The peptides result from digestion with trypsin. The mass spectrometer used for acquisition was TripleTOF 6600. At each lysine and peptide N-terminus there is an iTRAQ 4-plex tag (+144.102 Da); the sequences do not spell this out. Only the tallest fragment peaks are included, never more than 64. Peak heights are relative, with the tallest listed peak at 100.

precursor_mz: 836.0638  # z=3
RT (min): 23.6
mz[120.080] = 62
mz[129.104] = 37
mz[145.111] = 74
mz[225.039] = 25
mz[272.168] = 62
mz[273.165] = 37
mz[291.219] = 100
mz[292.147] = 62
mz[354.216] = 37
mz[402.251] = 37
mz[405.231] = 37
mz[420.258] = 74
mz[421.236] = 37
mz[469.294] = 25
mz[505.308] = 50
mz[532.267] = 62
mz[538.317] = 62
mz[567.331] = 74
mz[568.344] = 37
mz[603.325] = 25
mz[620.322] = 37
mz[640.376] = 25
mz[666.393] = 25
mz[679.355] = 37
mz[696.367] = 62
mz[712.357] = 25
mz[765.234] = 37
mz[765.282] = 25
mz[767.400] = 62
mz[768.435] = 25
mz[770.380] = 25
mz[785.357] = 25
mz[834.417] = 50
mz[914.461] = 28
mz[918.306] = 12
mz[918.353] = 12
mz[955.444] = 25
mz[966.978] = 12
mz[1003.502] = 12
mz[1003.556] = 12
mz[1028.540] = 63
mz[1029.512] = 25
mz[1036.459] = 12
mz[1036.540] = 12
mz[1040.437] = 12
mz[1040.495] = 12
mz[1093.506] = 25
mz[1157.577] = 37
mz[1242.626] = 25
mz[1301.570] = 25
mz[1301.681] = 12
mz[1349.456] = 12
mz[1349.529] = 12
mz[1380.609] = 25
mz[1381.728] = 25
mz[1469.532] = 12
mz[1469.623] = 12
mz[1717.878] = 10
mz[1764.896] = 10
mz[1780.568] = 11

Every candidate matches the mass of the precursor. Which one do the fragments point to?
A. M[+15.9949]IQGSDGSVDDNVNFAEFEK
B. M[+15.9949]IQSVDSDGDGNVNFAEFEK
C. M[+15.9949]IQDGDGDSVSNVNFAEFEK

Which one? B, M[+15.9949]IQSVDSDGDGNVNFAEFEK.

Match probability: 99%
Assignments: 120.080 (imm(F)), 145.111 (whole tag), 291.219 (y1), 292.147 (b1), 402.251 (y2-H2O), 405.231 (b2), 420.258 (y2), 469.294 (b3-CH4SO), 505.308 (a3), 567.331 (y3), 568.344 (y3 isotope), 620.322 (b4), 679.355 (y4-NH3), 696.367 (y4), 767.400 (y5), 834.417 (b6), 914.461 (y6), 1028.540 (y7), 1029.512 (b9-CH4SO), 1036.459 (b8), 1093.506 (b9)